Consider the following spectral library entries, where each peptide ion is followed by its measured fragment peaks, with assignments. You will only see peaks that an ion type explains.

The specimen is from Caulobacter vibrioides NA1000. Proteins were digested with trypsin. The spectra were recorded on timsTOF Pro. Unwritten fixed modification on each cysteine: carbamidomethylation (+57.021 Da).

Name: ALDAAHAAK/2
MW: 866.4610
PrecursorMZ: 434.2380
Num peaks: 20
280.141 7 internal AAH
289.187 6 y_3
300.155 8 b_3
342.174 1 y_7^2
351.177 9 internal AAHA
395.167 27 internal DAAH
408.237 3 y_4-18
426.246 18 y_4
480.255 3 y_5-17
497.283 20 y_5
551.293 4 y_6-17
568.318 32 y_6
579.285 4 b_6
622.326 2 a_7
650.329 2 b_7
665.337 6 y_7-18
666.324 3 y_7-17
683.347 100 y_7
778.415 2 y_8-18
796.433 15 y_8
ID confidence: very strong